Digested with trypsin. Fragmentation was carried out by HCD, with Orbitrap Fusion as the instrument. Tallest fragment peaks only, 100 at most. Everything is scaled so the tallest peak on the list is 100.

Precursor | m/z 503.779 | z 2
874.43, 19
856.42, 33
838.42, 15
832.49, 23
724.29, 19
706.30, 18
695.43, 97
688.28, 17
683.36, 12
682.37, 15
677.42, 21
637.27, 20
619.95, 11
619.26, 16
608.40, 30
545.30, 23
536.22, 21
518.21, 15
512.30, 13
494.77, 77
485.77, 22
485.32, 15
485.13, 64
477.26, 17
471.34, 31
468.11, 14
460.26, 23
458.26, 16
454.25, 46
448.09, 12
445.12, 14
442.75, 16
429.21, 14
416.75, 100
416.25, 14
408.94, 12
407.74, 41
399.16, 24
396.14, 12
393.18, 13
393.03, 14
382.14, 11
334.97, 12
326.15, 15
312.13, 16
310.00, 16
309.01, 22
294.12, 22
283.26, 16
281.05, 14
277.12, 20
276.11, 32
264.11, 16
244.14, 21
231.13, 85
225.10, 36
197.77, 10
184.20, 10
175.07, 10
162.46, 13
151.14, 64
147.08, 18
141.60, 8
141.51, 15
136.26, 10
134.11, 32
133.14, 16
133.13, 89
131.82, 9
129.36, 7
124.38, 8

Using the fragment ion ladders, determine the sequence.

The precursor at m/z 503.779, charge 2+, has a neutral mass of 1005.543 Da.

y ions: C-terminus first, starting mass water plus a proton (19.018):
y1 151.14: +132.12 = K(+4.03)
y2 283.26: +132.12 = K(+4.03)
y4 471.34: +188.08 = a gap that may be G + M, or S + T (this step gives no order)
y5 608.40: +137.06 = H
y6 695.43: +87.03 = S
y7 832.49: +137.06 = H
Step from the final y ion to the whole peptide (MH+): 174.06 = tentatively S + S

Starting from a proton (1.007), the b series reads from the N-terminus:
b2 175.07: +174.06 = tentatively S + S
b3 312.13: +137.06 = H
b4 399.16: +87.03 = S
b5 536.22: +137.06 = H
b6 637.27: +101.05 = T
b7 724.29: +87.02 = S
b8 856.42: +132.13 = K(+4.03)
MH+ minus water minus the last b ion: 132.12 = K(+4.03)

Result: (174.06 Da)HSHTSK[Label:2H(4)]K[Label:2H(4)], incomplete where a mass is shown.

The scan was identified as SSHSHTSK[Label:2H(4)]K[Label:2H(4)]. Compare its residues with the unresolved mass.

Gap 174.06 -> SS (174.064)
The whole peptide comes to 1005.544 Da, against 1005.543 measured.

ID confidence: almost certain
Ion assignments: 416.75 is y7^2+ | 695.43 is y6 | 133.13 is y1-18 | 494.77 is precursor-18^2+ | 151.14 is y1 | 407.74 is y7-18^2+ | 225.10 is int(SH) | 856.42 is b8 | 134.11 is y1-17 | 471.34 is y4 | 608.40 is y5 | 399.16 is b4 | 832.49 is y7 | 460.26 is y8^2+ | 294.12 is b3-18 | 677.42 is y6-18 | 536.22 is b5 | 637.27 is b6 | 724.29 is b7 | 147.08 is a2 | 706.30 is b7-18 | 312.13 is b3 | 458.26 is int(HTSK[Label:2H(4)]) | 283.26 is y2 | 619.26 is b6-18 | 838.42 is b8-18 | 326.15 is int(SHT) | 518.21 is b5-18 | 175.07 is b2